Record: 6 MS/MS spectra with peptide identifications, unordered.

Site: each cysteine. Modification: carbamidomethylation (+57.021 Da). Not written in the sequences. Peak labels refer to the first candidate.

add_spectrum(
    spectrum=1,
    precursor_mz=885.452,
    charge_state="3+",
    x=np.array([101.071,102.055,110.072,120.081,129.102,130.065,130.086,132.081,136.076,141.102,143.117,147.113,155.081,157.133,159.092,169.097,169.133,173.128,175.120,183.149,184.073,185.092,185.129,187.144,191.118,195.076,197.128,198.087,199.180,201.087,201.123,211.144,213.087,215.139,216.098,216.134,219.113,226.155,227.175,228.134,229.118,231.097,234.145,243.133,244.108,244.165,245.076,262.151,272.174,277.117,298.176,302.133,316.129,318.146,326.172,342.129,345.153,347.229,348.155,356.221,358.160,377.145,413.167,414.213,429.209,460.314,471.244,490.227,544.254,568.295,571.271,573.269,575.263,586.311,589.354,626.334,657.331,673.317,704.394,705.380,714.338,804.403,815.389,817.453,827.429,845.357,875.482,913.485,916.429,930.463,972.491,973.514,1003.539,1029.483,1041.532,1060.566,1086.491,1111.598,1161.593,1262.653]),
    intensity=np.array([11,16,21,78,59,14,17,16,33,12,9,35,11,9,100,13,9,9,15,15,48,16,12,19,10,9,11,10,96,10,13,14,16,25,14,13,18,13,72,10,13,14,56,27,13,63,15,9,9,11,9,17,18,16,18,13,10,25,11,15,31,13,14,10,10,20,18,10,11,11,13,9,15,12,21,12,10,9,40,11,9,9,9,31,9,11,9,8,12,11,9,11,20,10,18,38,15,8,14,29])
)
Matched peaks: 102.06 E immonium, 120.08 F immonium, 129.10 y1-H2O, 130.09 y1-NH3, 147.11 y1, 159.09 W immonium, 199.18 a2, 216.13 y2-H2O, 227.18 b2, 234.15 y2, 302.13 internal TEA, 345.15 internal TGW, 347.23 y3, 348.16 internal EAF, 356.22 b3, 358.16 internal LDE, 460.31 y4, 471.24 internal LDEL, 568.30 b5-H2O, 586.31 b5, 589.35 y5, 704.39 y6, 804.40 b7, 817.45 y7, 1003.54 y8, 1060.57 y9, 1161.59 y10, 1262.65 y11
Peptide candidates:
- LLETEAFEENTITTGWLDELISK with an M+2 precursor [0.95]
- LLETEAFEEN[+0.9840]TITTGWLDELISK with an M+1 precursor [0.05]
The extra dalton could be deamidation or an isotope peak.
Modifications: none; Calculated mass: 2651.3218 Da; Intensity explained: 48%; Taxon: Neurospora crassa

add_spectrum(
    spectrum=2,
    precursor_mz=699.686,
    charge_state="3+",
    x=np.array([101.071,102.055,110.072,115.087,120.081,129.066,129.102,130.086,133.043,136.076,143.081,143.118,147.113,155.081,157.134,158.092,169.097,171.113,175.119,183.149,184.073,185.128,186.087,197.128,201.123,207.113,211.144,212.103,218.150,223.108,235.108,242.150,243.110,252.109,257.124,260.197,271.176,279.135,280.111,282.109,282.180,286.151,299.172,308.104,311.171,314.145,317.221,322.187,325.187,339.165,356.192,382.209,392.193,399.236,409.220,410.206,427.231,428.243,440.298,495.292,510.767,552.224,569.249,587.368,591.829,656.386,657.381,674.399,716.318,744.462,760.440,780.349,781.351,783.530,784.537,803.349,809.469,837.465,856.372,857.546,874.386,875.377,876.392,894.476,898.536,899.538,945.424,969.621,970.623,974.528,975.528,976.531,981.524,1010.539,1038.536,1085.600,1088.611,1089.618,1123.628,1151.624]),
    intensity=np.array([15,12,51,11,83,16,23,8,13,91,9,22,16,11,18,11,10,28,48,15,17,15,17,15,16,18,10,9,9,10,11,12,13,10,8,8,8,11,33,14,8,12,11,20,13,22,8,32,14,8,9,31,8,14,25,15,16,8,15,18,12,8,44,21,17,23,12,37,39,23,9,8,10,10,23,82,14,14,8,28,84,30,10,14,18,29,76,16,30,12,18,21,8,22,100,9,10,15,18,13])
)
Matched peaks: 115.09 internal AA-CO, 120.08 F immonium, 133.04 C(cam) immonium, 136.08 Y immonium, 143.08 internal AA, 143.12 internal IG-CO, 157.13 internal LA-CO, 158.09 y1-NH3, 171.11 internal IG, 175.12 y1, 185.13 internal LA, 207.11 internal FS-CO, 235.11 internal FS, 242.15 internal GLA, 280.11 internal FC-CO, 308.10 internal FC, 322.19 y2, 392.19 y3-NH3, 409.22 y3, 440.30 b4, 510.77 b10-H2O++, 552.22 y4-NH3, 569.25 y4, 587.37 b5, 656.39 b6-H2O, 674.40 b6, 716.32 y5, 803.35 y6, 809.47 a7, 837.47 b7, 856.37 y7-H2O, 874.39 y7, 894.48 b8, 945.42 y8, 981.52 b9, 1010.54 a10, 1038.54 b10, 1123.63 a11, 1151.62 b11
Peptide candidates:
- RIGLFSYGSGLAASFCSFR with an M+1 precursor [0.99]
Modifications: only the fixed ones; Calculated mass: 2095.0309 Da; Intensity explained: 56%; Taxon: Neurospora crassa

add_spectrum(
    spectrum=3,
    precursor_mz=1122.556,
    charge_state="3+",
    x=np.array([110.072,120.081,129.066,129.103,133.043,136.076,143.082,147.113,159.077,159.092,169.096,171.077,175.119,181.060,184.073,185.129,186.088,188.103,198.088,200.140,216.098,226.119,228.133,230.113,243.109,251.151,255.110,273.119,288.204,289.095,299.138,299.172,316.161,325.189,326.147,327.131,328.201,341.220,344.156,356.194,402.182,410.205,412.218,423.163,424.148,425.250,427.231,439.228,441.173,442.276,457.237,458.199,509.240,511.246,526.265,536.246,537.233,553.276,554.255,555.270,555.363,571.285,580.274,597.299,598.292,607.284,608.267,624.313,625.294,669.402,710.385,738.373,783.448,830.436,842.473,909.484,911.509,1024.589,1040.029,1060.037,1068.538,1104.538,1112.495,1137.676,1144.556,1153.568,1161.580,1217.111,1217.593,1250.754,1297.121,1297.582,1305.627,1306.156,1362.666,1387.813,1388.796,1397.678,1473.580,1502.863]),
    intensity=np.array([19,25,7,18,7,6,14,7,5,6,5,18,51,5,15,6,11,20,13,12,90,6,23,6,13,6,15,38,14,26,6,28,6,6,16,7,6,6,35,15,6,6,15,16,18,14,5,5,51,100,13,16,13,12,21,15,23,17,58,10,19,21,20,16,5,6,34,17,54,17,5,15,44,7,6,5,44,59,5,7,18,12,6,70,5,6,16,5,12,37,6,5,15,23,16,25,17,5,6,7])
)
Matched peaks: 110.07 H immonium, 120.08 F immonium, 129.07 internal GA, 133.04 C(cam) immonium, 159.08 internal TG, 159.09 W immonium, 169.10 internal PA, 175.12 y1, 185.13 internal LA, 186.09 internal AN, 188.10 a2, 198.09 b2-H2O, 200.14 internal NL-CO, 216.10 b2, 228.13 internal NL, 230.11 internal TGA, 243.11 internal QN, 251.15 internal HL, 255.11 b3-H2O, 273.12 b3, 289.10 internal CQ, 299.17 internal ANL, 316.16 a4, 325.19 internal NLP, 326.15 b4-H2O, 327.13 b4-NH3, 328.20 y3-NH3, 344.16 b4, 356.19 internal LQN, 402.18 internal ICQ, 425.25 y4-NH3, 439.23 internal NNLP, 441.17 b5-NH3, 442.28 y4, 458.20 b5, 553.28 b6-H2O, 554.26 b6-NH3, 555.36 y5, 571.29 b6, 624.31 b7-H2O, 625.29 b7-NH3, 669.40 y6, 738.37 b8-NH3, 783.45 y7, 842.47 y15-H2O++, 911.51 y8, 1024.59 y9, 1040.03 y18++, 1060.04 y19-NH3++, 1068.54 y19++, 1137.68 y10, 1161.58 y20++, 1217.11 y21-NH3++, 1250.75 y11, 1297.12 y22-NH3++, 1305.63 y22++, 1387.81 y12, 1397.68 y24++
Peptide candidates:
- NTGANLAICQWGFDDEANHLLLQNNLPAVR with an M+1 precursor [0.99]
Modifications: only the fixed ones; Calculated mass: 3363.6419 Da; Intensity explained: 72%; Taxon: Neurospora crassa

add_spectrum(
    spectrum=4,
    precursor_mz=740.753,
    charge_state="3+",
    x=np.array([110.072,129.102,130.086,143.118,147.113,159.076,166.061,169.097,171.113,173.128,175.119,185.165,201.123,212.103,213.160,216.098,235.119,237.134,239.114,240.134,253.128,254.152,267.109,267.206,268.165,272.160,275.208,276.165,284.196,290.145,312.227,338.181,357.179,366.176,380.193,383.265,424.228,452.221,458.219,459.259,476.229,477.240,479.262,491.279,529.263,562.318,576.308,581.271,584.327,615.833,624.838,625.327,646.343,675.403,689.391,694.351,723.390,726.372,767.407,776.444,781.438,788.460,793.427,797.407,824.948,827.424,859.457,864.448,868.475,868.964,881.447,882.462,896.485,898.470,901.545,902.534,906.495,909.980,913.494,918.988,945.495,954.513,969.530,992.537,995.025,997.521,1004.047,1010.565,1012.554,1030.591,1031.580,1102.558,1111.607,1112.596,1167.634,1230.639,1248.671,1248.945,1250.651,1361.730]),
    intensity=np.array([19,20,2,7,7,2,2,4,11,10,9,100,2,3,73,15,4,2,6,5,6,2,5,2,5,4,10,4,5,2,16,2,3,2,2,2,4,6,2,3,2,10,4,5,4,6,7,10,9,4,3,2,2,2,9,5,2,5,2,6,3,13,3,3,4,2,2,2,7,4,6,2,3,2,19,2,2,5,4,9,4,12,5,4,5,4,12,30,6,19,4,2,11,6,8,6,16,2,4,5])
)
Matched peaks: 110.07 H immonium, 129.10 y1-H2O, 130.09 y1-NH3, 143.12 internal VA-CO, 147.11 y1, 159.08 internal AS, 171.11 internal VA, 173.13 internal SL-CO, 185.17 a2, 201.12 internal SL, 213.16 b2, 235.12 internal PH, 239.11 internal HT, 254.15 internal VAT-H2O, 272.16 internal VAT, 275.21 y2, 284.20 internal IVA, 312.23 b3, 383.27 b4, 491.28 y4, 562.32 y5, 615.83 y11-H2O++, 624.84 y11++, 675.40 y6, 776.44 y7, 781.44 y14++, 824.95 y15++, 859.46 y16-H2O++, 868.48 y16++, 896.49 y8-NH3, 909.98 y17-H2O++, 918.99 y17++, 945.50 y18-H2O++, 954.51 y18++, 1004.05 y19++, 1010.57 y9, 1111.61 y10, 1248.67 y11
Peptide candidates:
- VIVATSSSLIHTPHTLASEKK with an M+1 precursor [0.99]
Modifications: none; Calculated mass: 2218.2321 Da; Intensity explained: 60%; Taxon: Neurospora crassa

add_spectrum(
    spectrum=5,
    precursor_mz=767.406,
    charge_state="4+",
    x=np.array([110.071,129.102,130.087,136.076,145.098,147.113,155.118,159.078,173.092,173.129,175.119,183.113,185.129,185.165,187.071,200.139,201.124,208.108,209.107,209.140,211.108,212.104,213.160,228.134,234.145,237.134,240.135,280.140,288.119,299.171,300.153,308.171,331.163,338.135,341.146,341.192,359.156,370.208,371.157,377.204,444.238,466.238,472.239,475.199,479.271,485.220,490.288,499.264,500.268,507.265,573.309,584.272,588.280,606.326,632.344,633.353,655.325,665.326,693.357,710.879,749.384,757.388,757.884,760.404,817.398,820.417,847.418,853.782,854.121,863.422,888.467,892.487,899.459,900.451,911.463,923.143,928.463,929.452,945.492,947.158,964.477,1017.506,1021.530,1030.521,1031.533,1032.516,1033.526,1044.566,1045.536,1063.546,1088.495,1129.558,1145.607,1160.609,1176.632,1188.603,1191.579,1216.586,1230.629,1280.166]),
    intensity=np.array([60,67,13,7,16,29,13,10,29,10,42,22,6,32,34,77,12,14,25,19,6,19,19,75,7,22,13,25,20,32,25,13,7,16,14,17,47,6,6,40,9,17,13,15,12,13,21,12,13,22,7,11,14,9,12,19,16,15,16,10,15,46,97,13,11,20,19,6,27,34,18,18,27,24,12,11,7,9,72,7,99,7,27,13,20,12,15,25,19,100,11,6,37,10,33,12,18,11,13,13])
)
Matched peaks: 110.07 H immonium, 129.10 y1-H2O, 130.09 y1-NH3, 147.11 y1, 200.14 a2, 211.11 b2-NH3, 228.13 b2, 234.15 y2, 280.14 internal AAH, 299.17 b3, 308.17 internal AHV, 370.21 b4, 479.27 a5, 507.27 b5, 573.31 y10++, 606.33 b6, 632.34 b12++, 693.36 b7, 760.40 y6, 847.42 b16++, 853.78 y23+++, 854.12 y23+++ isotope, 888.47 y7, 899.46 y24+++, 911.46 b17++, 923.14 y25+++, 928.46 y8-NH3, 945.49 y8, 1044.57 y9, 1145.61 y10, 1230.63 y22++, 1280.17 y23++
Peptide candidates:
- NLAAHVSPAFRVEEGDKVTVGQCRPLSK with an M+1 precursor [0.99]
Modifications: only the fixed ones; Calculated mass: 3064.5876 Da; Intensity explained: 35%; Taxon: Neurospora crassa

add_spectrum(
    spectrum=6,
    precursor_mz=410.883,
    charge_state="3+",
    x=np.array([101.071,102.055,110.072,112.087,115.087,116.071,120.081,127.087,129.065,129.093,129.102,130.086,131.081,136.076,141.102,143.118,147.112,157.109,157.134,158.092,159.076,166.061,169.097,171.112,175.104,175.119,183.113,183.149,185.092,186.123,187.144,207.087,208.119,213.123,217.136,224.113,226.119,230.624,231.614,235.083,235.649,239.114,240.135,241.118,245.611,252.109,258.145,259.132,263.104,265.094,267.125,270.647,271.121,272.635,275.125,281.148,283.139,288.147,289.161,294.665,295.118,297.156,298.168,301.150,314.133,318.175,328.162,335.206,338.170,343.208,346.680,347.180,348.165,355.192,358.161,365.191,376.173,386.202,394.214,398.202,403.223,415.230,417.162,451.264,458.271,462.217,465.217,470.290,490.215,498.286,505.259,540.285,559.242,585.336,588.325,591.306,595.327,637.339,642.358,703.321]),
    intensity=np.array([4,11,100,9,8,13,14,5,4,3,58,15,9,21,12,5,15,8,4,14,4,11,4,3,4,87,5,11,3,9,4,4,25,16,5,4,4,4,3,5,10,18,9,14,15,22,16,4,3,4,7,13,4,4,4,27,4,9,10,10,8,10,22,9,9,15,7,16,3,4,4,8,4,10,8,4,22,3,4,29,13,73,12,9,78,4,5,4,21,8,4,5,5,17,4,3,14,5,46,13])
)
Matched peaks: 110.07 H immonium, 112.09 R-NH3 immonium, 157.11 y1-H2O, 158.09 y1-NH3, 175.12 y1, 208.12 y3++, 239.11 b2, 245.61 b4++, 301.15 y2-NH3, 318.18 y2, 328.16 internal NVGG, 358.16 b3-H2O, 376.17 b3, 398.20 y3-NH3, 415.23 y3, 490.22 b4, 585.34 y5, 642.36 y6, 703.32 b7
Peptide candidates:
- THHNVGGLPE[+14.0157]R [0.90]
Modifications: methylation on E10; Calculated mass: 1229.6265 Da; Intensity explained: 41%; Taxon: Neurospora crassa

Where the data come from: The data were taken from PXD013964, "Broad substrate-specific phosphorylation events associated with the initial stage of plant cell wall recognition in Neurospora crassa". Source species: Neurospora crassa. Sample details: strain: FGSC 2489; genotype: wild type; medium: Vogel's salts, pre-grown on 2% sucrose; treatment: glucomannodextrins; dose: 2 mM; time: 2 minute. Enzymatic digestion was performed using trypsin. Instrument used: Q Exactive.